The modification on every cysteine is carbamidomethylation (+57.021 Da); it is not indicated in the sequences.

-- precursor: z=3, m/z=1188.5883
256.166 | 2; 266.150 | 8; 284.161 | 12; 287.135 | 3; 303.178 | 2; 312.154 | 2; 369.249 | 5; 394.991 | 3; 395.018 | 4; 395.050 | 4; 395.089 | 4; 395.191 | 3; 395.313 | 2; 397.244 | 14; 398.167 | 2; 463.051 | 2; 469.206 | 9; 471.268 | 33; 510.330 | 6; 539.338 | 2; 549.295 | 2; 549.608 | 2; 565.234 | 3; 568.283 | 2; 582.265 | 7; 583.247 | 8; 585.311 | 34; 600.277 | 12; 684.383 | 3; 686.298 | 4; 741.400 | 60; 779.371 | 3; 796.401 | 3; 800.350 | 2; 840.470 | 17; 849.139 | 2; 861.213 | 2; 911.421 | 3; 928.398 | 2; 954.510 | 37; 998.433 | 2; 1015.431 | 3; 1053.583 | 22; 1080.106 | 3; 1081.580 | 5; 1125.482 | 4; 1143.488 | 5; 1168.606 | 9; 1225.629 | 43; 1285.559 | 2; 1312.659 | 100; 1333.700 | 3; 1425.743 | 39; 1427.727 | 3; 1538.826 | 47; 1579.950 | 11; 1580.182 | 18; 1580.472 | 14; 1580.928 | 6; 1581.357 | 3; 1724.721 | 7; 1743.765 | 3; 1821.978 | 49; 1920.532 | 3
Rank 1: QASQANPVDSSAENQSQPSVLISGDVNVGVNPAQR
Confidence: firm, 99%
PTMs: none
Molecular formula: C146H239N47O57
Theoretical neutral mass: 3562.7248 Da
Mass error: +5.1 ppm
Matched intensity: 81%
Bond coverage: 19 of 34
Species: Schistosoma mansoni
Annotated peaks:
  1312.659 y13
  741.400 y7
  1821.978 y18
  1538.826 y15
  1225.629 y12
  1425.743 y14
  954.510 y9
  585.311 y5
  471.268 y4
  1053.583 y10
  840.470 y8
  397.244 internal-PSVL
  284.161 internal-PSV
  600.277 b6
  1168.606 y11
  469.206 b5-NH3
  266.150 internal-PSV-H2O
  583.247 b6-NH3
  582.265 b6-H2O
  510.330 internal-PSVLI
  684.383 y6
  911.421 b9
  287.135 b3
  796.401 b8
  779.371 b8-NH3
  1285.559 b13
  256.166 internal-VGV
  312.154 internal-PVD
  398.167 b4-NH3
  568.283 y5-NH3
  303.178 y2

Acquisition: Sampled organism(s): Schistosoma mansoni. Proteins were cut into peptides with trypsin.